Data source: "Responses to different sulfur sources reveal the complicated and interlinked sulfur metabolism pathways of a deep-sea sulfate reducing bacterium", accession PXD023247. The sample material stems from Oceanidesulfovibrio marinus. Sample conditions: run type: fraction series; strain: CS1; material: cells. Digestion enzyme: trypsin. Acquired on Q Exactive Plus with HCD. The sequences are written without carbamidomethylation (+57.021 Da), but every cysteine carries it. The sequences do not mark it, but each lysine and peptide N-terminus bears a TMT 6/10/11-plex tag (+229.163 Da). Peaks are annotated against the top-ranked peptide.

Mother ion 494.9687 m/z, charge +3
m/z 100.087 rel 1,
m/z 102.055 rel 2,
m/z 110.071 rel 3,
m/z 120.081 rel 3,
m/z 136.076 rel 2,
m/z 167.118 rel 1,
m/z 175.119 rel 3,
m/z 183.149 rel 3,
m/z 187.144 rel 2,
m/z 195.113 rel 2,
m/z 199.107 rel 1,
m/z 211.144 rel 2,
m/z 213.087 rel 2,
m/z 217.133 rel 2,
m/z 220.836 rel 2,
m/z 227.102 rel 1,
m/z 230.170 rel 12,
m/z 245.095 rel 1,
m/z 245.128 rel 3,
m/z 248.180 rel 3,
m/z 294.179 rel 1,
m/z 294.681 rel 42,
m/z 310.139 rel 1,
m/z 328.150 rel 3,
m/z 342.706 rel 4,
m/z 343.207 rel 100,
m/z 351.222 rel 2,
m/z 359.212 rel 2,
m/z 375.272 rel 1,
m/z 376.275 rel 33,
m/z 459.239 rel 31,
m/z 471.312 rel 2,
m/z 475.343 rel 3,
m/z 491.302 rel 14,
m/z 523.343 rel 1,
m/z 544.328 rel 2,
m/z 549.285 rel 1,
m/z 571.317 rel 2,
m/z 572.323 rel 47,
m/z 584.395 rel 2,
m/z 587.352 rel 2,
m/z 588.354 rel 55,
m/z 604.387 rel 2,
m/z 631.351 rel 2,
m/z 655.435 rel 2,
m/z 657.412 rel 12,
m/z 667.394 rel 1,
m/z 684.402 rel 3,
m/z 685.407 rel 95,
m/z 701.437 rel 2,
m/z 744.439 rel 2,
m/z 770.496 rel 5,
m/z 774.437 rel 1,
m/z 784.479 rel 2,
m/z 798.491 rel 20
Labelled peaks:
343.207 y4²⁺
685.407 b5
588.354 y3
572.323 b4
294.681 y3²⁺
376.275 y1
459.239 b3
798.491 b6
491.302 y2
230.170 whole tag
657.412 a5
770.496 a6
183.149 internal-LP-CO
544.328 a4
213.087 internal-PD
211.144 internal-LP
195.113 internal-PP
667.394 b5-H2O
167.118 internal-PP-CO
310.139 internal-PPD
Shortlist:
* GGDLLLPPDK, 99%
Modified residues: only the fixed ones
Elemental formula: C62[13C]8H117N13[15N]2O19
Precursor error: -1.1 ppm
Share of listed intensity explained: 87%